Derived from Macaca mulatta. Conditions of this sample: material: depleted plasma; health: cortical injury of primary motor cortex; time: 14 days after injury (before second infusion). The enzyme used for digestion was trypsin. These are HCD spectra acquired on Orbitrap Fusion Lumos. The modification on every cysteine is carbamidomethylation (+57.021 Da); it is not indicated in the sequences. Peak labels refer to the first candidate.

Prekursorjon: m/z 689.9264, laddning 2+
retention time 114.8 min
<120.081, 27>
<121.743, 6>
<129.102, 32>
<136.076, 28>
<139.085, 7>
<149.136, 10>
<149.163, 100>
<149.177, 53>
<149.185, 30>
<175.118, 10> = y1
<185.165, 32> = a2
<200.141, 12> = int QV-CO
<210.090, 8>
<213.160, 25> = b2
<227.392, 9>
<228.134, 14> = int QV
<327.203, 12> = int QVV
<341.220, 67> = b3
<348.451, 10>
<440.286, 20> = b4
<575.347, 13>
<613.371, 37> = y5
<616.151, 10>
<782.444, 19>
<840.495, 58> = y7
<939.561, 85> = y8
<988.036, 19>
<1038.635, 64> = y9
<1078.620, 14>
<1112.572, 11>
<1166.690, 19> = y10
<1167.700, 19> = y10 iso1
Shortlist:
- VLQVVNLPIVER (50%)
- VLQVVNLPLVER (50%)
The sequence fits with Ile and with Leu.
Precursor neutral mass: 1377.838 Da